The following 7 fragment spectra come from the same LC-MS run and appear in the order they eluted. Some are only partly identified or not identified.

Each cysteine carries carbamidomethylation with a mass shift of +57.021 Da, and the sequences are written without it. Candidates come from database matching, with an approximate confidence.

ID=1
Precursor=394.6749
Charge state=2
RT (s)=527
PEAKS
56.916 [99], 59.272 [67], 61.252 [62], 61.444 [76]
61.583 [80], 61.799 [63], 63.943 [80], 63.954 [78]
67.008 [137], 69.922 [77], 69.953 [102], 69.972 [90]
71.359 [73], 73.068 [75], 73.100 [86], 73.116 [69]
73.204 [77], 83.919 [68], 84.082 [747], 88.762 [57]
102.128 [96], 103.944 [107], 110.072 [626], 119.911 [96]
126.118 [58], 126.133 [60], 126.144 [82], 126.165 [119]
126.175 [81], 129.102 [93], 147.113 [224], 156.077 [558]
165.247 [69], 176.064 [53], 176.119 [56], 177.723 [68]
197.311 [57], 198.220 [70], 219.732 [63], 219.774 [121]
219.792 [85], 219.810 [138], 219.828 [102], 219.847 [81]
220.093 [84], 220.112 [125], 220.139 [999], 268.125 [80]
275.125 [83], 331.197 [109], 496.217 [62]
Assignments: no ion series assigned
Proposed sequence: not identified

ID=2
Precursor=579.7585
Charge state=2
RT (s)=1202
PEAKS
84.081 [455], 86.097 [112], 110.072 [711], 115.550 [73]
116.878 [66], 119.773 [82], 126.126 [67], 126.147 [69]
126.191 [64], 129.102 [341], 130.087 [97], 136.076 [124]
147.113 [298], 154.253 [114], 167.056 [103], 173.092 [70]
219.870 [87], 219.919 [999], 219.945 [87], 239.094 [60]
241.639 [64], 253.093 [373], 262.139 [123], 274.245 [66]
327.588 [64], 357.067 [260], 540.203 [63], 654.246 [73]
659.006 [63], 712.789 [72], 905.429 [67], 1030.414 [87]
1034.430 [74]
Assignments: 147.113 y1 | 262.139 y2 | 905.429 y8 | 253.093 b2 | 540.203 b5 | 654.246 b6 | 129.102 y1-18 | 130.087 y1-17 | 84.081 Imm-K-17 | 86.097 Imm-L/I | 110.072 Imm-H
Proposed sequence: HDTADNLEDK with an M+1 precursor
Probability correct: 85%

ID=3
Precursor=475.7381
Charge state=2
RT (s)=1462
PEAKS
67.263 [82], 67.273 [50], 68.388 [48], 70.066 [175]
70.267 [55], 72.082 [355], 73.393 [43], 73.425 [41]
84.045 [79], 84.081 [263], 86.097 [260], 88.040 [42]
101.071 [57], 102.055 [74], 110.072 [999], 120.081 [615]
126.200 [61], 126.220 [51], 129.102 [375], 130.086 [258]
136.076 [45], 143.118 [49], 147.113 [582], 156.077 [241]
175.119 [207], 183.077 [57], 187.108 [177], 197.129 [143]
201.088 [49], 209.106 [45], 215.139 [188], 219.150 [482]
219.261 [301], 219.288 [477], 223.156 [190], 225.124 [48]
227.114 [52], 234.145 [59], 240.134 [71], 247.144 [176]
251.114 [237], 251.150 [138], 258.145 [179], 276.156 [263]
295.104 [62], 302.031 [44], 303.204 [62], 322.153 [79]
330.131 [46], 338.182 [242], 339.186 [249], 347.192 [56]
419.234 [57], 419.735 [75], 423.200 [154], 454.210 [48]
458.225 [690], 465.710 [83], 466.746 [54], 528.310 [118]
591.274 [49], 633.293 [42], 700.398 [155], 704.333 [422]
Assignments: 175.119 y1 | 633.293 y5 | 704.333 y6 | 247.144 b2 | 219.150 a2 | 240.134 internal-VAS-18 | 258.145 internal-VAS | 72.082 Imm-V | 84.045 Imm-E-18 | 101.071 Imm-Q | 102.055 Imm-E | 120.081 Imm-F
Proposed sequence: FVASQNER
Probability correct: 40%

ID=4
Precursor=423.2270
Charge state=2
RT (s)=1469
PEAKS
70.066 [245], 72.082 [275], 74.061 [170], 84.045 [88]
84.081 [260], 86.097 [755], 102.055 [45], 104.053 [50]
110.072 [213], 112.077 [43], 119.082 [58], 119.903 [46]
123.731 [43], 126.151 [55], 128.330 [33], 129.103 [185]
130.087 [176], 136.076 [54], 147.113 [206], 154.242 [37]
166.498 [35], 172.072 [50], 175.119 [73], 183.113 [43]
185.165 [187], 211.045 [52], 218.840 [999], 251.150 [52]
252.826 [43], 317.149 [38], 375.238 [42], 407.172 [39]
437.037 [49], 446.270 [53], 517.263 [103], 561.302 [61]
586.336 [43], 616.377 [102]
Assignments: no ion series assigned
Proposed sequence: unknown

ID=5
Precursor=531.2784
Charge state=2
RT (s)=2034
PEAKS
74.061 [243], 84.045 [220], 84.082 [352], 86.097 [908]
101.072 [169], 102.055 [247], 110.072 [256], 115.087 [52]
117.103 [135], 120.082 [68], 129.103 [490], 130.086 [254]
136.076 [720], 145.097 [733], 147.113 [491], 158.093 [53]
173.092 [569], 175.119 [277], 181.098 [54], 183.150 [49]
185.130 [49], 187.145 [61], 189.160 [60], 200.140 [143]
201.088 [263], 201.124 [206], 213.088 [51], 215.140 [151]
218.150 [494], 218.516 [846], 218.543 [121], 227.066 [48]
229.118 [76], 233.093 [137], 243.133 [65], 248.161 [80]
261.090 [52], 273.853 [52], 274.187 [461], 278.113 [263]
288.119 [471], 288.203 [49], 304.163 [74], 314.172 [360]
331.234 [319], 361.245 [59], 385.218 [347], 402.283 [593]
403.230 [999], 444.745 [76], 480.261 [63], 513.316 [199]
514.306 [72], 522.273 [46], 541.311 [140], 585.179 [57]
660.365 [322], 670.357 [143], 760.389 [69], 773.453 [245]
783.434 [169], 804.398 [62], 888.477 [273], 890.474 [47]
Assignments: no ion series assigned
Proposed sequence: unassigned

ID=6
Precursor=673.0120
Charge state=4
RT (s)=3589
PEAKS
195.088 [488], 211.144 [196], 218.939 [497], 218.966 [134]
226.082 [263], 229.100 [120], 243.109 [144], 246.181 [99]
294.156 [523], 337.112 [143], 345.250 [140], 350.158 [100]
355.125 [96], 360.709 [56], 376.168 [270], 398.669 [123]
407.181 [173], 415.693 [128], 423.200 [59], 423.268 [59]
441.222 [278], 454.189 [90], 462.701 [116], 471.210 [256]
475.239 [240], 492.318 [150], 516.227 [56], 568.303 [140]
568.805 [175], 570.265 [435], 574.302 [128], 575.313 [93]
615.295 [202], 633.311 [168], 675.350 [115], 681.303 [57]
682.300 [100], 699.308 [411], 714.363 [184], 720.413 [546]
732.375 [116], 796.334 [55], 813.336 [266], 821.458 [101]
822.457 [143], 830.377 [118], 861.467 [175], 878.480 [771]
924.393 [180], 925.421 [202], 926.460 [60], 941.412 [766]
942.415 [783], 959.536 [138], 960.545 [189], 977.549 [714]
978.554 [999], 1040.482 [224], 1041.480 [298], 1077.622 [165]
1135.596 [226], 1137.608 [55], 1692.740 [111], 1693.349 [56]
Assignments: no ion series assigned
Proposed sequence: unidentified
Some peaks fit a peptide that may have been co-isolated: GHVFEENQVVGTPMFVVK, charge 3, m/z 673.01; its peaks: 195.088 b2 | 246.181 y2 | 294.156 b3 | 345.250 y3 | 441.222 b4 | 492.318 y4 | 570.265 b5 | 699.308 b6 | 720.413 y6 | 821.458 y7 | 878.480 y8 | 941.412 b8 | 977.549 y9 | 1040.482 b9

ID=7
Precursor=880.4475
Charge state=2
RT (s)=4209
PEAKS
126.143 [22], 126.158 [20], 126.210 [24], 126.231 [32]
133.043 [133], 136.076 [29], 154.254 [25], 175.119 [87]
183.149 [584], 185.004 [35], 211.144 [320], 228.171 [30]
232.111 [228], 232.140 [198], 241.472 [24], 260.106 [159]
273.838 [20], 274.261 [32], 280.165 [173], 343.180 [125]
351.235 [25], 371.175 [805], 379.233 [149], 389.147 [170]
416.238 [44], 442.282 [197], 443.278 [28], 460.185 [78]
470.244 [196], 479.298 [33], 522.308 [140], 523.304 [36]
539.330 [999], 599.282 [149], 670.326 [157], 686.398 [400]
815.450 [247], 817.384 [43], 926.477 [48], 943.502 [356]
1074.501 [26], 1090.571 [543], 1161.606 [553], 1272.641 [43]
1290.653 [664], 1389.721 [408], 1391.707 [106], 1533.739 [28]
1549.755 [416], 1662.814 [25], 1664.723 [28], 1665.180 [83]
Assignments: no ion series assigned
Proposed sequence: not identified

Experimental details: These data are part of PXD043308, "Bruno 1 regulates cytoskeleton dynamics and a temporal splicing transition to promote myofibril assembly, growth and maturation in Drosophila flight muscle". Origin (species): Drosophila melanogaster. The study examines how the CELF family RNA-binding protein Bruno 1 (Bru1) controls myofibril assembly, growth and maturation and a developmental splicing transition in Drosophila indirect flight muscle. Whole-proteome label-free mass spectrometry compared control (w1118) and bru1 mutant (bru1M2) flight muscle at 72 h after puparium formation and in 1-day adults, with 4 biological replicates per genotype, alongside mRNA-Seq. Digested with trypsin. Note that the data were acquired on Q Exactive HF with HCD fragmentation.